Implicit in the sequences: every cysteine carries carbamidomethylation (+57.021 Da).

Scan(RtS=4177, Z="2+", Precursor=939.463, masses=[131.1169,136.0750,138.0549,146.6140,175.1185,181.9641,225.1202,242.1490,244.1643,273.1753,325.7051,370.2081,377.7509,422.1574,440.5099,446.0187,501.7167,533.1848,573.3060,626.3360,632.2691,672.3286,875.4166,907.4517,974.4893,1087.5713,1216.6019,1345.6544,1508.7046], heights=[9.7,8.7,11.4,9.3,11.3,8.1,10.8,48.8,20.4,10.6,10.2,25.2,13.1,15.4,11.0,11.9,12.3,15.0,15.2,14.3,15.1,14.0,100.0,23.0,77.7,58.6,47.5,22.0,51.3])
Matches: {"LQQYEELVSTNTNNPK": "99%"}
Molecular formula: C80H128N22O30
Theoretical neutral mass: 1876.9167 Da
Backbone bonds with an ion: 9 of 15
Organism: Mytilus edulis
Precursor neutral mass: 1876.911 Da
Order not fixed by the main ion series: L1-Q2, S9-N11, T12-N14, P15-K16
Annotated peaks: imm Y at 136.0750; b2-NH3 at 225.1202; b2 at 242.1490; y2 at 244.1643; b3 at 370.2081; internal YEE at 422.1574; y5 at 573.3060; y8 at 875.4166; y9 at 974.4893; y10 at 1087.5713; y11 at 1216.6019; y12 at 1345.6544; y13 at 1508.7046

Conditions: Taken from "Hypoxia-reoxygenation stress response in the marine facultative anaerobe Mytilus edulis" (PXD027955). The sample derives from Mytilus edulis. Experimental condition: material: digestive gland mitochondria; extract: phosphoprotein enrichment; treatment: hypoxia-reoxygenation (10 min anoxia, 15 min reoxygenation). Proteins were subjected to digestion with trypsin. For these measurements the instrument was Q Exactive.